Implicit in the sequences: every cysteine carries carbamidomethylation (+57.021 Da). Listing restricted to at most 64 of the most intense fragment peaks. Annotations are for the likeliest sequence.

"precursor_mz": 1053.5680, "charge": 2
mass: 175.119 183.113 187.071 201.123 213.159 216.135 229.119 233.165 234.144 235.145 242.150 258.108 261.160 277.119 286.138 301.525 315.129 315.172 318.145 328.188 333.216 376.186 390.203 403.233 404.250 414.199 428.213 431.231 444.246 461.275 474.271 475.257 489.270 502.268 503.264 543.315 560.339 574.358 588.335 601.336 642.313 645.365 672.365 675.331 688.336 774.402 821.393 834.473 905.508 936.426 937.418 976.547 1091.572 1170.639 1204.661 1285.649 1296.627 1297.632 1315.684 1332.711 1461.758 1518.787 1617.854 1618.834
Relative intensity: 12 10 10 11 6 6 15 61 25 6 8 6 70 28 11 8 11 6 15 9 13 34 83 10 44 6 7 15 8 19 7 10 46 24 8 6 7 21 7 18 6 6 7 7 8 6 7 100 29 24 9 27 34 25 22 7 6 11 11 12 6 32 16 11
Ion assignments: int. GE (187.071); int. EV-CO (201.123); y2-H2O (216.135); int. EV (229.119); a2 (233.165); y2 (234.144); int. QI (242.150); int. EQ (258.108); b2 (261.160); int. FE (277.119); int. VGE (286.138); int. GEQ (315.129); int. PYG (318.145); int. EVV (328.188); y3 (333.216); int. FEV (376.186); b3 (390.203); y4 (404.250); int. VGEQ (414.199); int. GEQI (428.213); int. PYGI (431.231); a4 (461.275); int. FEVV (475.257); b4 (489.270); int. PYGIA (502.268); y6 (574.358); b5 (588.335); int. PYGIAV (601.336); b6 (645.365); b7 (774.402); y8 (834.473); y9 (905.508); y10 (976.547); y11 (1091.572); y12 (1204.661); y13-NH3 (1315.684); y13 (1332.711); y14 (1461.758); y15 (1518.787); y16 (1617.854)
Interpretation: LFEVVGEQIDAAPYGIAVSK [very high, 99%]
Chemical formula: C97H152N22O30; Monoisotopic mass: 2105.1045 Da; Mass error: +8.1 ppm; Bonds covered: 15 of 19; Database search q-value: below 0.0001; Neutral mass: 2105.121 Da

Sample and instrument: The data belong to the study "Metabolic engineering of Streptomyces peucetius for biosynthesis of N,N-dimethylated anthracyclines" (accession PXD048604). This one is from Streptomyces peucetius subsp. caesius. The industrial Streptomyces peucetius strain G001 was engineered with aclarubicin and rhodomycin pathway genes and a dnrS deletion to produce N,N-dimethylated anthracyclines. Label-free quantitative proteomics of the engineered strain MAG304, grown in E1 medium and harvested after 2, 3 or 4 days, was used to check whether the P450 DoxA is abundant enough. Cleavage enzyme: trypsin. Spectra from Q Exactive HF, fragmentation method HCD.